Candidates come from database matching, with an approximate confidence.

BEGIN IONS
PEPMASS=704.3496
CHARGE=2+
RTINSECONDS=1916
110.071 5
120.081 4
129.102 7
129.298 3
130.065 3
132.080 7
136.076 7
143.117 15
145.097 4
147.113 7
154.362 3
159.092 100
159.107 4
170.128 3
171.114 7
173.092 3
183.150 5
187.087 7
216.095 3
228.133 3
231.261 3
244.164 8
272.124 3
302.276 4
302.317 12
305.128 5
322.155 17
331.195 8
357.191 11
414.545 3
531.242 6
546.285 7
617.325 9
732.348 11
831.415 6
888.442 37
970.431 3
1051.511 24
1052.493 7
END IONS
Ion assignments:
| m/z | ion |
|---|---|
| 147.113 | y1 +K |
| 244.164 | y2 +P |
| 331.195 | y3 +S |
| 546.285 | y5 +SQ |
| 617.325 | y6 +A |
| 732.348 | y7 +D |
| 831.415 | y8 +V |
| 888.442 | y9 +G |
| 1051.511 | y10 +Y |
| 171.114 | b2 +GI |
| 357.191 | b3 +W |
| 129.102 | y1-H2O |
| 143.117 | a2 |
| 216.095 | int. SQ |
| 272.124 | int. GVD |
| 136.076 | Imm-Y |
| 159.092 | Imm-W |
Top hit: GIWYGVDASQSPK (confidence 99%)
PTMs: none | Matched intensity: 70% | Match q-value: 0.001 | Source protein: Adenylate kinase (ADK1, A0A9P6XJT8) | Protein positions: 229-241 | Species: Rhizopus oryzae | Stretches of unproven order: G1-I2, S9-Q10

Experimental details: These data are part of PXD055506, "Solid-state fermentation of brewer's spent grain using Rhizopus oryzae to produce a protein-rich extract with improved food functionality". Species listed for the study: Hordeum vulgare and Rhizopus arrhizus. Peptides were produced with trypsin as the protease. MS2 spectra: HCD, acquired on Q Exactive HF.